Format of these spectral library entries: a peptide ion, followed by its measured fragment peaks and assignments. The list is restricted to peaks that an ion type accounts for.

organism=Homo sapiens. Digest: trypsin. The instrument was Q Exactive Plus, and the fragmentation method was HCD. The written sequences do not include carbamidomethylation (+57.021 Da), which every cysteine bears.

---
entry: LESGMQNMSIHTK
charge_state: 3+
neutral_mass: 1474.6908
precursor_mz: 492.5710
peak_list:
- productMz: 101.071
  abundance: 21
  ion: "Imm-Q"
- productMz: 102.055
  abundance: 18
  ion: "Imm-E"
- productMz: 104.053
  abundance: 75
  ion: "Imm-M"
- productMz: 110.071
  abundance: 27
  ion: "Imm-H"
- productMz: 129.102
  abundance: 14
  ion: "y1-18"
- productMz: 130.086
  abundance: 9
  ion: "y1-17"
- productMz: 145.061
  abundance: 5
  ion: "internal SG"
- productMz: 147.113
  abundance: 13
  ion: "y1"
- productMz: 161.074
  abundance: 8
  ion: "internal GM-28"
- productMz: 189.069
  abundance: 5
  ion: "internal GM"
- productMz: 215.139
  abundance: 100
  ion: "a2"
- productMz: 230.150
  abundance: 6
  ion: "y2-18"
- productMz: 239.113
  abundance: 18
  ion: "internal HT"
- productMz: 243.108
  abundance: 7
  ion: "internal QN"
- productMz: 243.133
  abundance: 41
  ion: "b2"
- productMz: 248.160
  abundance: 28
  ion: "y2"
- productMz: 251.150
  abundance: 7
  ion: "internal IH"
- productMz: 260.106
  abundance: 10
  ion: "internal MQ"
- productMz: 274.103
  abundance: 7
  ion: "internal ESG"
- productMz: 276.101
  abundance: 12
  ion: "internal SGM"
- productMz: 320.171
  abundance: 6
  ion: "internal SIH-18"
- productMz: 338.182
  abundance: 11
  ion: "internal SIH"
- productMz: 367.208
  abundance: 29
  ion: "y3-18"
- productMz: 385.218
  abundance: 47
  ion: "y3"
- productMz: 387.186
  abundance: 5
  ion: "b4"
- productMz: 404.159
  abundance: 6
  ion: "internal SGMQ"
- productMz: 439.229
  abundance: 7
  ion: "internal SIHT"
- productMz: 470.736
  abundance: 8
  ion: "y8-18^2"
- productMz: 471.231
  abundance: 11
  ion: "y8-17^2"
- productMz: 480.294
  abundance: 5
  ion: "y4-18"
- productMz: 498.302
  abundance: 14
  ion: "y4"
- productMz: 567.325
  abundance: 12
  ion: "y5-18"
- productMz: 585.334
  abundance: 57
  ion: "y5"
- productMz: 698.365
  abundance: 6
  ion: "y6-18"
- productMz: 716.375
  abundance: 26
  ion: "y6"
- productMz: 812.407
  abundance: 7
  ion: "y7-18"
- productMz: 813.392
  abundance: 11
  ion: "y7-17"
- productMz: 830.417
  abundance: 39
  ion: "y7"
- productMz: 940.465
  abundance: 5
  ion: "y8-18"
- productMz: 941.450
  abundance: 22
  ion: "y8-17"
- productMz: 958.476
  abundance: 12
  ion: "y8"
Certainty: confident

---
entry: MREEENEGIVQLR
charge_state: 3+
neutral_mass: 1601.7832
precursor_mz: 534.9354
peak_list:
- productMz: 102.055
  abundance: 29
  ion: "Imm-E"
- productMz: 104.053
  abundance: 8
  ion: "Imm-M"
- productMz: 143.118
  abundance: 13
  ion: "internal GI-28"
- productMz: 158.092
  abundance: 4
  ion: "y1-17"
- productMz: 171.112
  abundance: 5
  ion: "internal GI"
- productMz: 175.119
  abundance: 24
  ion: "y1"
- productMz: 187.072
  abundance: 4
  ion: "internal EG"
- productMz: 226.082
  abundance: 6
  ion: "internal EN-18"
- productMz: 228.134
  abundance: 10
  ion: "internal VQ"
- productMz: 244.092
  abundance: 4
  ion: "internal EN"
- productMz: 258.169
  abundance: 4
  ion: "y4^2"
- productMz: 271.122
  abundance: 5
  ion: "b2-17"
- productMz: 271.176
  abundance: 7
  ion: "y2-17"
- productMz: 286.151
  abundance: 4
  ion: "internal RE"
- productMz: 288.150
  abundance: 5
  ion: "b2"
- productMz: 288.202
  abundance: 13
  ion: "y2"
- productMz: 399.234
  abundance: 7
  ion: "y3-17"
- productMz: 416.261
  abundance: 34
  ion: "y3"
- productMz: 459.681
  abundance: 4
  ion: "b7^2"
- productMz: 479.681
  abundance: 4
  ion: "b8-17^2"
- productMz: 498.305
  abundance: 4
  ion: "y4-17"
- productMz: 515.329
  abundance: 100
  ion: "y4"
- productMz: 518.241
  abundance: 4
  ion: "a4"
- productMz: 544.238
  abundance: 5
  ion: "internal REEE"
- productMz: 546.234
  abundance: 12
  ion: "b4"
- productMz: 628.414
  abundance: 18
  ion: "y5"
- productMz: 647.282
  abundance: 6
  ion: "a5"
- productMz: 675.275
  abundance: 19
  ion: "b5"
- productMz: 685.434
  abundance: 44
  ion: "y6"
- productMz: 761.322
  abundance: 4
  ion: "a6"
- productMz: 772.292
  abundance: 4
  ion: "b6-17"
- productMz: 789.318
  abundance: 24
  ion: "b6"
- productMz: 814.485
  abundance: 6
  ion: "y7"
- productMz: 890.368
  abundance: 5
  ion: "a7"
- productMz: 918.361
  abundance: 7
  ion: "b7"
- productMz: 947.384
  abundance: 5
  ion: "a8"
- productMz: 958.355
  abundance: 15
  ion: "b8-17"
- productMz: 975.383
  abundance: 32
  ion: "b8"
Certainty: confident

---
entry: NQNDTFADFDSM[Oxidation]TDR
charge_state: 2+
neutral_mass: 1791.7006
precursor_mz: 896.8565
peak_list:
- productMz: 101.071
  abundance: 17
  ion: "Imm-Q"
- productMz: 120.081
  abundance: 24
  ion: "Imm-F"
- productMz: 158.092
  abundance: 10
  ion: "y1-17"
- productMz: 175.119
  abundance: 100
  ion: "y1"
- productMz: 226.082
  abundance: 51
  ion: "b2-17"
- productMz: 243.109
  abundance: 87
  ion: "b2"
- productMz: 340.125
  abundance: 14
  ion: "b3-17"
- productMz: 391.195
  abundance: 13
  ion: "y3"
- productMz: 455.151
  abundance: 16
  ion: "b4-17"
- productMz: 472.176
  abundance: 13
  ion: "b4"
- productMz: 561.264
  abundance: 33
  ion: "y5-64"
- productMz: 625.261
  abundance: 40
  ion: "y5"
- productMz: 676.283
  abundance: 11
  ion: "y6-64"
- productMz: 740.284
  abundance: 34
  ion: "y6"
- productMz: 823.358
  abundance: 32
  ion: "y7-64"
- productMz: 887.349
  abundance: 46
  ion: "y7"
- productMz: 938.387
  abundance: 49
  ion: "y8-64"
- productMz: 1002.380
  abundance: 47
  ion: "y8"
- productMz: 1009.422
  abundance: 61
  ion: "y9-64"
- productMz: 1073.417
  abundance: 55
  ion: "y9"
- productMz: 1156.490
  abundance: 34
  ion: "y10-64"
- productMz: 1220.482
  abundance: 28
  ion: "y10"
- productMz: 1257.529
  abundance: 21
  ion: "y11-64"
- productMz: 1321.520
  abundance: 23
  ion: "y11"
- productMz: 1372.555
  abundance: 15
  ion: "y12-64"
Certainty: confident